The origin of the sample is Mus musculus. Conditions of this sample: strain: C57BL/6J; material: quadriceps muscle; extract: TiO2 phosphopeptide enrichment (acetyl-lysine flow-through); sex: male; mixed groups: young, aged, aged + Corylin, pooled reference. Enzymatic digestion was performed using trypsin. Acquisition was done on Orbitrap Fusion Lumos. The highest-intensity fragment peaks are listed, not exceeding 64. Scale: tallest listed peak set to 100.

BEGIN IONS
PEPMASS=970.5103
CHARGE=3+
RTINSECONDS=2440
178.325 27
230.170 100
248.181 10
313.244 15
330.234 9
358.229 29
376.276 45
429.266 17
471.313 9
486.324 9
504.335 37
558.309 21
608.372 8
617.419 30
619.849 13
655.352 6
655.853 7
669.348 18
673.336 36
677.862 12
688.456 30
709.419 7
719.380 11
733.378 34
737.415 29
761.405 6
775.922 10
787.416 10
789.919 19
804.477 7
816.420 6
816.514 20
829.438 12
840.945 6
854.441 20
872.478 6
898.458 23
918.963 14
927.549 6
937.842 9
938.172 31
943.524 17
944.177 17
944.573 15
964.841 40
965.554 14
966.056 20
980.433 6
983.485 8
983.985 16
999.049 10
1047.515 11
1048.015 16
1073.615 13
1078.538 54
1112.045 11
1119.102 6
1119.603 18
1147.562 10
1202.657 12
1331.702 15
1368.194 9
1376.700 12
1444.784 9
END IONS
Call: (tmt)-QAEDRC(triox)K(tmt)QLEEEQQALQK(tmt)
Estimated confidence: 0.90
Runners-up: none
Share of listed intensity explained: 62% | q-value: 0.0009 | From protein: Tropomyosin beta chain (Tpm2, P58774) | Measured neutral mass: 2908.509 Da
Matched peaks: 230.170 intact tag, 330.234 a1, 358.229 b1, 376.276 y1, 429.266 b2, 486.324 y2-18, 504.335 y2, 558.309 b3, 617.419 y3, 669.348 b7(2+), 673.336 b4, 688.456 y4, 733.378 b8(2+), 789.919 b9(2+), 816.514 y5, 829.438 b5, 854.441 b10(2+), 918.963 b11(2+), 927.549 y6-17, 944.573 y6, 964.841 p-17(3+), 965.554 y12(2+), 966.056 y12(2+) iso1, 980.433 b6, 983.485 b12(2+), 983.985 b12(2+) iso1, 1047.515 b13(2+), 1048.015 b13(2+) iso1, 1073.615 y7, 1119.102 y14(2+), 1202.657 y8, 1331.702 y9, 1444.784 y10